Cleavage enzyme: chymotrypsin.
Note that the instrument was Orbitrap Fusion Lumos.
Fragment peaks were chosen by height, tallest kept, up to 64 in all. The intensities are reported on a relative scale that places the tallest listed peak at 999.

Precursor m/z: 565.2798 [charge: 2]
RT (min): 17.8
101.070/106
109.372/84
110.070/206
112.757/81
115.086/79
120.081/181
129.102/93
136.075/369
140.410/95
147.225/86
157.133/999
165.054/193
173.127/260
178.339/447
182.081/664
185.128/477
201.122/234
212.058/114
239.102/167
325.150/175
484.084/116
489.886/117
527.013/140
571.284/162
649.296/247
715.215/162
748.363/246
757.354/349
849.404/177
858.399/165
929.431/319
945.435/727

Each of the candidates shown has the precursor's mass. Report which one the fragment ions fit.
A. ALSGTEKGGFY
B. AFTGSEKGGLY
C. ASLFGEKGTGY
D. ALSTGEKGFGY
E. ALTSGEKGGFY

Option: D; peptide: ALSTGEKGFGY. For the b and y ions, the match counts are 5 for A, 1 for B, 3 for C, 7 for D and 5 for E.

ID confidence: 0.99
Annotation:
- y1, 182.081
- y2, 239.102
- y5, 571.284
- y7, 757.354
- y8, 858.399
- y9, 945.435
- b2, 185.128
- a2, 157.133
- int LS-CO, 173.127
- int LS, 201.122
- F immonium, 120.081
- Y immonium, 136.075